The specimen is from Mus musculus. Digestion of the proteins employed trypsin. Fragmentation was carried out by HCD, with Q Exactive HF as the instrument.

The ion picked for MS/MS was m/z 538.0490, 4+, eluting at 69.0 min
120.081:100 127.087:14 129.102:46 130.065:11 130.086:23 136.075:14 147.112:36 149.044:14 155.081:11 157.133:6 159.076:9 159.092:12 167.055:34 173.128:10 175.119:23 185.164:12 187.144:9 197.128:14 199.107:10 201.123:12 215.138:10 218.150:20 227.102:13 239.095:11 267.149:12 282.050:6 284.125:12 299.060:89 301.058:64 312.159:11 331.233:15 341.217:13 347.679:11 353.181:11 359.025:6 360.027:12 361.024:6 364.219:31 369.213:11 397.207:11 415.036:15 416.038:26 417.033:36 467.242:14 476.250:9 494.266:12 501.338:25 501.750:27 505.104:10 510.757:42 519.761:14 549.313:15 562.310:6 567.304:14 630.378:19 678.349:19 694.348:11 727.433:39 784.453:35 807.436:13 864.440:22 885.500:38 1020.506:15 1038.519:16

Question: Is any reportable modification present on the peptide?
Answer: No, nothing to report.

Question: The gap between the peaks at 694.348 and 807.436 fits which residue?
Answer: The gap amounts to 113.088; the matching residue is leucine or isoleucine (L/I) at residue mass 113.084.

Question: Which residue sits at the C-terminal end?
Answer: K (lysine).

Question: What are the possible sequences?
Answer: KVEHEALGSSLLTGPEGLLAK
Reliability: firm
Lower-ranked matches: nothing close

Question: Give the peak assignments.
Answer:
m/z 147.112: y1
m/z 218.150: y2
m/z 331.233: y3
m/z 501.338: y5
m/z 630.378: y6
m/z 727.433: y7
m/z 364.219: y7^2
m/z 784.453: y8
m/z 885.500: y9
m/z 494.266: b4
m/z 312.159: b5^2
m/z 694.348: b6
m/z 347.679: b6^2
m/z 807.436: b7
m/z 476.250: b9^2
m/z 1038.519: b10
m/z 519.761: b10^2
m/z 129.102: y1-H2O
m/z 130.086: y1-NH3
m/z 201.123: y2-NH3
m/z 467.242: b9-H2O^2
m/z 1020.506: b10-H2O
m/z 510.757: b10-H2O^2
m/z 567.304: b11-H2O^2
m/z 284.125: internal-GPE
m/z 369.213: internal-LTGP
m/z 397.207: internal-PEGL

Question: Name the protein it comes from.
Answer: KAT8 regulatory NSL complex subunit 2 (Kansl2, Q8BQR4), residues 230 to 250.

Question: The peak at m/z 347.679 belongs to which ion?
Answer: m/z 347.679 corresponds to b6^2, i.e. the first 6 residues (KVEHEA), charge 2+.